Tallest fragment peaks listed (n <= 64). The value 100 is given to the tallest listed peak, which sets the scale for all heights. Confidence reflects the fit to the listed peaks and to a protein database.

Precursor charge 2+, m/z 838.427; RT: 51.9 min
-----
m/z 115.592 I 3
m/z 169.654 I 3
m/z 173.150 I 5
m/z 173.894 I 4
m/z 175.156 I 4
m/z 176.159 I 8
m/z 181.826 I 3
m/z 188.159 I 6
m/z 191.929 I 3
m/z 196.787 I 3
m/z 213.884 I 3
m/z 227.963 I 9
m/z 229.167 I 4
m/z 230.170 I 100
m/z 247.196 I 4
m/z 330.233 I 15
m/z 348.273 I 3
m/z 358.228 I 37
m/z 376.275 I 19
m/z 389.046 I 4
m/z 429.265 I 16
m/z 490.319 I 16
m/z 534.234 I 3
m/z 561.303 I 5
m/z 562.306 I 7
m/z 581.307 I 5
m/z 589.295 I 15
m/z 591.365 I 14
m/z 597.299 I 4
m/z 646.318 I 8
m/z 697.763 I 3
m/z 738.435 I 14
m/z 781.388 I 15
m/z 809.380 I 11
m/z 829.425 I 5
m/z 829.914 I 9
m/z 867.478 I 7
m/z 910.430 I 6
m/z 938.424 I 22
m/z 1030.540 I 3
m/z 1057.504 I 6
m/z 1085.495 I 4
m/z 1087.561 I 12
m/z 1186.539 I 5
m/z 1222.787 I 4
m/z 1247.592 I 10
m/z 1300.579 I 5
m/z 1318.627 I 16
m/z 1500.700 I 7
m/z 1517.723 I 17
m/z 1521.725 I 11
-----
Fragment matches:
ion	m/z
y1 +K[+229.1629]	376.275
y2 +N	490.319
y3 +T	591.365
y4 +F	738.435
y5 +E	867.478
y6 +Y	1030.540
y7 +G	1087.561
y8 +C[+57.0215]	1247.592
y9 +A	1318.627
b1 +[+229.1629]-Q	358.228
b2 +A	429.265
b3 +C[+57.0215]	589.295
b4 +G	646.318
b5 +Y	809.380
b6 +E	938.424
b7 +F	1085.495
b8 +T	1186.539
b9 +N	1300.579
a1	330.233
a3	561.303
a5	781.388
a6	910.430
precursor-H2O 2+	829.425
precursor-NH3 2+	829.914
tag ion	230.170
Assignment: [+229.1629]-QAC[+57.0215]GYEFTNK[+229.1629]
Confidence: confident
Alternatives: none found
Calculated mass: 1674.8441 Da
Explained intensity: 74%
Bond coverage: 9 of 9
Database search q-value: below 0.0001
Neutral mass: 1674.839 Da
Order not shown by the fragments: none

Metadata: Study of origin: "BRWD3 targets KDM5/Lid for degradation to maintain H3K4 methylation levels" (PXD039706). The sample under study is from Drosophila melanogaster. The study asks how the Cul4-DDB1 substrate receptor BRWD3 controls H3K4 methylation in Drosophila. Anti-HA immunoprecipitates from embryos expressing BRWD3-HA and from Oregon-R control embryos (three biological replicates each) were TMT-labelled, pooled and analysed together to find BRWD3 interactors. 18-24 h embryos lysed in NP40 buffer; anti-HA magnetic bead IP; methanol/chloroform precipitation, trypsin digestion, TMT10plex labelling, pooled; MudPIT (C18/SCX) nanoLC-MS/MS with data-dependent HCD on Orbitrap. Peptides were produced with trypsin as the protease. Acquisition: HCD on Orbitrap Fusion.